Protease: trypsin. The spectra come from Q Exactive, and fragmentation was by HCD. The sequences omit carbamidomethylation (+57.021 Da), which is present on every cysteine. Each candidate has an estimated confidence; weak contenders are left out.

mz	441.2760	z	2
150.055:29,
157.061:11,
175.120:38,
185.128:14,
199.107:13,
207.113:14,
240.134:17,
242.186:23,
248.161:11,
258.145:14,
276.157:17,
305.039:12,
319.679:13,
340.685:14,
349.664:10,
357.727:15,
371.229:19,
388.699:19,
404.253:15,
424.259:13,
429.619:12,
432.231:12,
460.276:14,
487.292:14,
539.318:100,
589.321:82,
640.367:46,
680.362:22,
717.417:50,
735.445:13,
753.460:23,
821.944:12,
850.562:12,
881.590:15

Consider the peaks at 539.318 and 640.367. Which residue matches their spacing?
Spacing 101.049 -> threonine (T), residue mass 101.048.

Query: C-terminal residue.
The residue is lysine (K).

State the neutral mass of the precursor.
Evaluating 2 × (m/z − 1.00728) gives 880.537 Da.

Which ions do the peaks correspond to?
mz,ion
248.16,y2 +TK
539.32,y5 +PPP
640.37,y6 +T
753.46,y7 +L
242.19,b2 +KL
735.45,b7
424.26,y4-18
717.42,b7-18

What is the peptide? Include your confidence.
#1 KLTPPPTK: 0.99